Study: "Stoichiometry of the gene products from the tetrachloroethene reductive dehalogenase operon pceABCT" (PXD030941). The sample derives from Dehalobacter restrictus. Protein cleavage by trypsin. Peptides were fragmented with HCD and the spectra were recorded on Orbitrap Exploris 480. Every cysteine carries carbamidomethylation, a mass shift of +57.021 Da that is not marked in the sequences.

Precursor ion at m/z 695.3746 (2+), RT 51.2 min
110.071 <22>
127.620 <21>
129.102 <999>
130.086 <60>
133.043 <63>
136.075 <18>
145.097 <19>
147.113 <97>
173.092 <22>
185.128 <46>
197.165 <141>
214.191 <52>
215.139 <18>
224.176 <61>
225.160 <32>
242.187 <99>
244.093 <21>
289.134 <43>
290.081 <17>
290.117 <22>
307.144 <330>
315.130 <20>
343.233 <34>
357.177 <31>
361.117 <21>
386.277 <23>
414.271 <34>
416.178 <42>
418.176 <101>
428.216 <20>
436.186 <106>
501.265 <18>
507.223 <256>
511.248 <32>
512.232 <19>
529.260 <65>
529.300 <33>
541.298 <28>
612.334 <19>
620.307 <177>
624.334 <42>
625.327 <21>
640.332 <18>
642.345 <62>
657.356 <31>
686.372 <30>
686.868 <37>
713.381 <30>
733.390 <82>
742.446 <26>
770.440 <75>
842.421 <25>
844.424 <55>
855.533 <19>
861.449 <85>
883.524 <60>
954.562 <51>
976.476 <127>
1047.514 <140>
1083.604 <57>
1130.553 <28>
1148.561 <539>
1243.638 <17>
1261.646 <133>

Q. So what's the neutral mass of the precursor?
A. It is 1388.735 Da, since (m/z − 1.00728) × 2 gives that value.

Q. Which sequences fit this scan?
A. KITADQLLAECK [0.99]

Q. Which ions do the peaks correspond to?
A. 129.102 is y1-H2O+, 130.086 is y1-NH3+, 133.043 is immonium C(cam), 145.097 is int TA-CO, 147.113 is y1+, 173.092 is int TA, 185.128 is int LA, 214.191 is a2+, 215.139 is int IT, 224.176 is b2-H2O+, 225.160 is b2-NH3+, 242.187 is b2+, 244.093 is int DQ, 289.134 is y2-H2O+, 290.081 is int EC, 290.117 is y2-NH3+, 307.144 is y2+, 315.130 is int ADQ, 343.233 is b3+, 357.177 is int DQL, 361.117 is int AEC, 386.277 is a4+, 414.271 is b4+, 416.178 is int TADQ, 418.176 is y3-H2O+, 428.216 is int ADQL, 436.186 is y3+, 507.223 is y4+, 529.300 is b5+, 620.307 is y5+, 640.332 is b6-NH3+, 657.356 is b6+, 686.372 is prec-H2O++, 686.868 is prec-H2O++ iso1, 733.390 is y6+, 742.446 is a7+, 770.440 is b7+, 844.424 is y7-NH3+, 855.533 is a8+, 861.449 is y7+, 883.524 is b8+, 954.562 is b9+, 976.476 is y8+, 1047.514 is y9+, 1083.604 is b10+, 1130.553 is y10-H2O+, 1148.561 is y10+, 1243.638 is b11+, 1261.646 is y11+

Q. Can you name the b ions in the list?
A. b2, b3, b4, b5, b6, b7, b8, b9, b10 and b11.

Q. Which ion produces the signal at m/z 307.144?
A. m/z 307.144 corresponds to y2+, i.e. the last 2 residues (CK), charge 1+.